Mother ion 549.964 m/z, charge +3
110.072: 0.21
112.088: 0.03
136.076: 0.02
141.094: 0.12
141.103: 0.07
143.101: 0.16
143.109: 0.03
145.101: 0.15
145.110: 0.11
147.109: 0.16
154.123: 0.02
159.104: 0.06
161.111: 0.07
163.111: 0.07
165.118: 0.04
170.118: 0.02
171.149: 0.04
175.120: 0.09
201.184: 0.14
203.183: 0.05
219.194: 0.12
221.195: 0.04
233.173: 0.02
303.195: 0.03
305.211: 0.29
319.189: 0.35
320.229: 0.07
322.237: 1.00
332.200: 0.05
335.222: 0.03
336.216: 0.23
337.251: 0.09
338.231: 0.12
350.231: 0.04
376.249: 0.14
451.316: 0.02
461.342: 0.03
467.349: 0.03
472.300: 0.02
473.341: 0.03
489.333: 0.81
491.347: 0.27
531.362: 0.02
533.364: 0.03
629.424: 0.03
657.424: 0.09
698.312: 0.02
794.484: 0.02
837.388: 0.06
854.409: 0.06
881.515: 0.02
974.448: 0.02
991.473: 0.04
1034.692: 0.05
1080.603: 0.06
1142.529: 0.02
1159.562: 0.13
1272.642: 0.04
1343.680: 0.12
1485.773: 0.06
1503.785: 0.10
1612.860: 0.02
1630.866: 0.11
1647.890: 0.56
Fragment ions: {"175.120": "y1 +R", "854.409": "y7", "991.473": "y8 +H", "1159.562": "y10 +PA", "1272.642": "y11 +L", "376.249": "b1 +[+304.2054]-A", "489.333": "b2 +L", "657.424": "b4 +PA", "794.484": "b5 +H", "881.515": "b6 +S", "837.388": "y7-NH3", "974.448": "y8-NH3", "1142.529": "y10-NH3", "461.342": "a2", "1647.890": "precursor", "110.072": "imm(H)", "112.088": "imm(R-NH3)", "136.076": "imm(Y)", "305.211": "cleaved tag"}
Sequence: [+304.2054]-ALPAHSYSGRER - 0.99
Mods: an iTRAQ 8-plex tag on the N-terminus | Theoretical neutral mass: 1646.8796 Da | Share of listed intensity explained: 37% | Bonds covered: 6 of 11 | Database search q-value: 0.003

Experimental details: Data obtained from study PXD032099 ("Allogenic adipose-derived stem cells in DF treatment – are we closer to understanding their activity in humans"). The analysed material came from Homo sapiens. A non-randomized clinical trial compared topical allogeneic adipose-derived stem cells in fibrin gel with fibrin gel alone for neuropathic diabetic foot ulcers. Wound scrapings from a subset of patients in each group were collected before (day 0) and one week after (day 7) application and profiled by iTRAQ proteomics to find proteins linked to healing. Proteins were subjected to digestion with trypsin. Note that the instrument was Q Exactive. Processing: isotope clusters collapsed and converted to charge 1; other peaks left as measured.